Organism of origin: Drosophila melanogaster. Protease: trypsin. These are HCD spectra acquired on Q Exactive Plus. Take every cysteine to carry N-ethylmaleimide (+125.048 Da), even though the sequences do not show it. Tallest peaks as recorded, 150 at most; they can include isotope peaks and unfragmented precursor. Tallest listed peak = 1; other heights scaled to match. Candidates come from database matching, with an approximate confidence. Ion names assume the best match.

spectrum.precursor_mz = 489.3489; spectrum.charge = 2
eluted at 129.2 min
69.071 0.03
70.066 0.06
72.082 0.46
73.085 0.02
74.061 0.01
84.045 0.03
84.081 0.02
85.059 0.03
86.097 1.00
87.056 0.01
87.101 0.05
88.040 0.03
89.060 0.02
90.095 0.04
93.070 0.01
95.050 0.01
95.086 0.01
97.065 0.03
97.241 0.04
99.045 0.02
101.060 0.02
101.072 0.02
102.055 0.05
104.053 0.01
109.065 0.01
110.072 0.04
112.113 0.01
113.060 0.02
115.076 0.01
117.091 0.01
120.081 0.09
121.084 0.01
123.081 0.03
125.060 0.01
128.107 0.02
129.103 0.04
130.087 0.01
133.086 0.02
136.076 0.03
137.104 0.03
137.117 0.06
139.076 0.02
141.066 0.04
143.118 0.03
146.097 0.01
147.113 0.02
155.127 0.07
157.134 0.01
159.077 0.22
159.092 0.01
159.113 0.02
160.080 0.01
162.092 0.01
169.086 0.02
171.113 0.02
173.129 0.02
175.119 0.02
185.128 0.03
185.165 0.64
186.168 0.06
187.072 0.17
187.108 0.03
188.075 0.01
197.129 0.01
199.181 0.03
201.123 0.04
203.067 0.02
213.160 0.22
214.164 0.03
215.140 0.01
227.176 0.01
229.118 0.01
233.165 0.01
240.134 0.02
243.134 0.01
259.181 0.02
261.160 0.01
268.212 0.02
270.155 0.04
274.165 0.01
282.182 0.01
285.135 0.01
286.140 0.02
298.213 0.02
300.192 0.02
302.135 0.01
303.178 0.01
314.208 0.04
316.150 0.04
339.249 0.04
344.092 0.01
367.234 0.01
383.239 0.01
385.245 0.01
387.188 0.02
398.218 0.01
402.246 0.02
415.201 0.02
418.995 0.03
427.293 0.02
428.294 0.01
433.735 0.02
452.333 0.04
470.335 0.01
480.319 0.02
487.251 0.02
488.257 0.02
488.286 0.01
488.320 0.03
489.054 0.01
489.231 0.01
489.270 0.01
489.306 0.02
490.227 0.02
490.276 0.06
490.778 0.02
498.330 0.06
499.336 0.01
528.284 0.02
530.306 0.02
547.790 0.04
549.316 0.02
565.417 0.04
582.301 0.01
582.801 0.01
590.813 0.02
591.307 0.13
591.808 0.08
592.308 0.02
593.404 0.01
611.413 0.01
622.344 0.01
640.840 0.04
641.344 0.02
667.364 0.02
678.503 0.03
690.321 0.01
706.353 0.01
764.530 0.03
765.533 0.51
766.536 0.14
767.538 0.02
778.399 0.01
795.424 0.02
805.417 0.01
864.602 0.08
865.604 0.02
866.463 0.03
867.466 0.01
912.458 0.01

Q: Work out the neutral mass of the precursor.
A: Applying (m/z − 1.00728) × 2 yields 976.683 Da.

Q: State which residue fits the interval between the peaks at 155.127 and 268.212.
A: That is a gap of 113.085, so it matches leucine or isoleucine (L/I) (residue mass 113.084).

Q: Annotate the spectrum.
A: 155.127 is y1 +K(+8.01) | 268.212 is y2 +L | 339.249 is y3 +A | 452.333 is y4 +L | 565.417 is y5 +L | 678.503 is y6 +L | 765.533 is y7 +S | 864.602 is y8 +V | 213.160 is b2 +IV | 300.192 is b3 +S | 137.117 is y1-H2O | 282.182 is b3-H2O | 185.165 is a2 | 157.134 is LA-CO internal | 159.113 is VS-CO internal | 173.129 is SL-CO internal | 185.128 is LA internal | 187.108 is VS internal | 199.181 is LL-CO internal | 201.123 is SL internal | 227.176 is LL internal | 298.213 is LLA internal | 314.208 is SLL internal | 427.293 is SLLL internal | 72.082 is Imm-V | 86.097 is Imm-L/I | 73.085 is Imm-V isotope | 87.101 is Imm-L/I isotope | 186.168 is a2 isotope | 214.164 is b2 isotope | 428.294 is SLLL internal isotope | 766.536 is y7 isotope | 767.538 is y7 2nd isotope | 865.604 is y8 isotope

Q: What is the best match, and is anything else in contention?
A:
1) IVSLLLALK(+8.01) - 99%

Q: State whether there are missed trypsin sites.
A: Zero.

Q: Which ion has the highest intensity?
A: m/z 86.097 is labelled Imm-L/I, which refers to the immonium ion of leucine or isoleucine.

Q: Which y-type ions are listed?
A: y1, y2, y3, y4, y5, y6, y7 and y8.